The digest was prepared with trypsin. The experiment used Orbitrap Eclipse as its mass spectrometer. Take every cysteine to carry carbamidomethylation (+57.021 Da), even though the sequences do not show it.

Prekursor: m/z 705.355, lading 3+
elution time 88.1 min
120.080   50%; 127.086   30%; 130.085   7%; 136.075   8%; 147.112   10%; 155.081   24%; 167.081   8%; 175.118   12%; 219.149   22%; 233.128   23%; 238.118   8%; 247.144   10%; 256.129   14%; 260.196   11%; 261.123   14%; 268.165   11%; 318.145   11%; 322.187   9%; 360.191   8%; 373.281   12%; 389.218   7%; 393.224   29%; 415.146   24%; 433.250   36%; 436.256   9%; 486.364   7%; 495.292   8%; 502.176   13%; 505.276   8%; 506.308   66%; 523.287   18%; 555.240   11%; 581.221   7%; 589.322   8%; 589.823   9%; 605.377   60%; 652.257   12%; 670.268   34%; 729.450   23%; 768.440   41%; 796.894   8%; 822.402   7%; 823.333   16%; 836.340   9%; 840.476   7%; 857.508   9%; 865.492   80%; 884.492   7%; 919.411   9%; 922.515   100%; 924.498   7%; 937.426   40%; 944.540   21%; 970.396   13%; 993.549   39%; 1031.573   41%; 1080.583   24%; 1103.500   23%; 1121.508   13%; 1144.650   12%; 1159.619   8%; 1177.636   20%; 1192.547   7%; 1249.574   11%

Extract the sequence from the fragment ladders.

Neutral precursor mass: 2113.043 Da, from m/z 705.355 at charge 3+.

y series, C-terminal end first, starting from the mass of water plus a proton (19.018):
y1 175.118: +156.100 = R
y2 322.187: +147.069 = F
y3 393.224: +71.037 = A
y4 506.308: +113.084 = L/I
y5 605.377: +99.069 = V
y6 768.440: +163.063 = Y
y7 865.492: +97.052 = P
y8 922.515: +57.023 = G
y9 993.549: +71.034 = A
y10 1080.583: +87.034 = S
y11 1177.636: +97.053 = P
Subtract the last y ion from the whole peptide (MH+): 936.41 = a gap of unknown composition

Reading the b ions from the N-terminus, with a proton (1.007) as the start:
b2 155.081: +154.074 = a gap (could be G + P, in either order)
b3 268.165: +113.084 = L/I
b5 436.256: +168.091 = a gap (could be A + P, in either order)
b6 523.287: +87.031 = S
b(n) 822.402: +299.115 = a gap of unknown composition
b(n) 937.426: +115.024 = D
b(n) 1121.508: +184.082 = a gap (could be P + S, in either order)
b(n) 1192.547: +71.039 = A
b(n) 1249.574: +57.027 = G

Combined: <154.074>L<168.091>S<299.115>DPSAGPYVLAFR. These steps give only the mass of each gap. I and L are not distinguished.

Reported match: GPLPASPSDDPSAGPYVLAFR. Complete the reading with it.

- GP: calculated 154.074, observed 154.074
- PA: calculated 168.090, observed 168.091
- PSD: calculated 299.112, observed 299.115
Its calculated mass is 2113.048 Da, and the precursor gives 2113.043.

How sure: firm
Fragment ions:
175.118  y1+
322.187  y2+
393.224  y3+
506.308  y4+
605.377  y5+
768.440  y6+
865.492  y7+
433.250  y7++
922.515  y8+
993.549  y9+
1080.583  y10+
1177.636  y11+
589.322  y11++
155.081  b2+
268.165  b3+
436.256  b5+
523.287  b6+
822.402  b9+
937.426  b10+
1121.508  b12+
1192.547  b13+
1249.574  b14+
1159.619  y11-H2O+
505.276  b6-H2O+
919.411  b10-H2O+
1103.500  b12-H2O+
127.086  a2+
495.292  a6+
233.128  int(PY-CO)
238.118  int(PAS-H2O)
256.129  int(PAS)
261.123  int(PY)
318.145  int(GPY)
360.191  int(PYV)
415.146  int(PSDD)
555.240  int(PASPSD)
120.080  Imm-F
136.075  Imm-Y
589.823  y11++ iso1
Likely also present: VFEQDM(+15.99)GFLSSQNEILLK, 3+, precursor 705.35. Ions: y1+ 147.112, b2+ 247.144, y2+ 260.196, y3+ 373.281, y4+ 486.364, y6+ 729.450, b7+ 823.333, y7+ 857.508, y8+ 944.540, b8+ 970.396, y9+ 1031.573, y10+ 1144.650